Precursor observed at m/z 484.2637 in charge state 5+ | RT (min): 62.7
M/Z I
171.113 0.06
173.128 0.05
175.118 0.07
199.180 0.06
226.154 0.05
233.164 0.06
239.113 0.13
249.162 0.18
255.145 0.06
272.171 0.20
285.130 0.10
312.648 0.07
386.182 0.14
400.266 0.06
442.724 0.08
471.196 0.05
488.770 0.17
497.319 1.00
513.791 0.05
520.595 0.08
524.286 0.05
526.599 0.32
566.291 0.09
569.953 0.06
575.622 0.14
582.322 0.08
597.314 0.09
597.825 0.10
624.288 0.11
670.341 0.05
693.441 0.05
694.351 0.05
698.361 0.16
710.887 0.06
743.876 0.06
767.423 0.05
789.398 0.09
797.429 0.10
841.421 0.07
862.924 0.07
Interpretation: THTFHFLLGSIHGEFPVPKPR (very strong, 99%)
Calculated monoisotopic mass: 2416.2804 Da
Mass error: +0.7 ppm
Matched intensity: 69%
Source protein: Non-structural maintenance of chromosomes element 4 (Nsmce4a, G3XA30)
Residues: 209-229
Taxon: Mus musculus
Peaks accounted for:
171.113	internal-LG
175.118	y1+
226.154	internal-PK
239.113	b2+
249.162	y4++
255.145	y2-NH3+
272.171	y2+
312.648	b5++
386.182	b6++
400.266	y3+
442.724	b7++
471.196	internal-HGEF
497.319	y4+
513.791	y9++
526.599	b14+++
575.622	b15+++
582.322	y10++
624.288	b5+
693.441	y6+
710.887	y13++
767.423	y14++
789.398	b14++
862.924	b15++

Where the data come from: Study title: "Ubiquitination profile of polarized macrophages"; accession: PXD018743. The sample originates from Mus musculus. Sample details: material: macrophages; treatment: vehicle (PBS); extract: K-ε-GG ubiquitin remnant peptide enrichment. The peptides result from digestion with trypsin. Measured on Q Exactive (HCD).